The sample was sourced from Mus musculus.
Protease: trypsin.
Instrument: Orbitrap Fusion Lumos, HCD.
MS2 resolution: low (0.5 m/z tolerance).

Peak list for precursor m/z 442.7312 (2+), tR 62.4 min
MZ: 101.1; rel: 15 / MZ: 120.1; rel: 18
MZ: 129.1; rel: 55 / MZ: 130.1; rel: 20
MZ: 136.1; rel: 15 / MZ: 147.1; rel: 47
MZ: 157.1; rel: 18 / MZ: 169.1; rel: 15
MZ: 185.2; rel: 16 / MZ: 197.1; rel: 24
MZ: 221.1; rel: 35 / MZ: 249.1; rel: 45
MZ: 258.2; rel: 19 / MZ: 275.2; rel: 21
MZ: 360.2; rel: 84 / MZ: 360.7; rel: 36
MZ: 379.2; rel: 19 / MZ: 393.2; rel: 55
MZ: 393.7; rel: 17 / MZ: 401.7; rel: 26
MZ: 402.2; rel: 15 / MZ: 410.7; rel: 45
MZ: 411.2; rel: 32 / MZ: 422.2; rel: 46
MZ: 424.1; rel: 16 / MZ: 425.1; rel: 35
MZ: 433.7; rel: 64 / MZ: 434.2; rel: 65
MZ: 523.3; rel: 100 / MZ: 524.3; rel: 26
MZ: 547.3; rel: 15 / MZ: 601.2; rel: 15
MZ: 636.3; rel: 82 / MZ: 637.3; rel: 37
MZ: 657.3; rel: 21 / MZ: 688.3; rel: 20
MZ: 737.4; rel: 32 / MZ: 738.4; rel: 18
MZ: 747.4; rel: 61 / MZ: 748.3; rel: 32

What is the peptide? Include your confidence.
1. M[Oxidation]TLTFQK (confidence 0.99)

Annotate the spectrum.
147.1 (y1); 275.2 (y2); 422.2 (y3); 523.3 (y4); 636.3 (y5); 737.4 (y6); 249.1 (b2); 738.4 (b6); 129.1 (y1-H2O); 258.2 (y2-NH3); 221.1 (a2); 433.7 (precursor-H2O^2); 120.1 (imm. F); 524.3 (y4 13C); 637.3 (y5 13C)